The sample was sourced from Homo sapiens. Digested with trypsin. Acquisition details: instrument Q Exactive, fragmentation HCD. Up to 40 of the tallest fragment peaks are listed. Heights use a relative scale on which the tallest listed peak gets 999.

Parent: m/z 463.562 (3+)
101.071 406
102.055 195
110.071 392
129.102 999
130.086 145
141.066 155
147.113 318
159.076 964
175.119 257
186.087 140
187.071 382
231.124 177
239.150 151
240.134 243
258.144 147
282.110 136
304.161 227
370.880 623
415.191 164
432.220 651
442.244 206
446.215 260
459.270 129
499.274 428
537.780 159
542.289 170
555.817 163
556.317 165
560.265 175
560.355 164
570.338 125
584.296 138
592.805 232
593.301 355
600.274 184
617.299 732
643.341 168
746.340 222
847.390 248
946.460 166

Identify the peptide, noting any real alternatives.
DAQKVTEGQQER
Confidence in the match: 99%

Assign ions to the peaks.
a2 at 159.076, y5 at 617.299, y3 at 432.220, immonium Q at 101.071, b2 at 187.071, y10-NH3²⁺ at 593.301, y1 at 175.119, y7 at 847.390, y10-H2O²⁺ at 592.805, y2 at 304.161, y6 at 746.340, immonium E at 102.055, y5-NH3 at 600.274, b5 at 542.289, b6 at 643.341, y8 at 946.460, y3-NH3 at 415.191, y9²⁺ at 537.780, GQ internal at 186.087

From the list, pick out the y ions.
y1, y2, y3, y5, y6, y7, y8 and y9.

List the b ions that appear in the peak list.
b2, b5 and b6.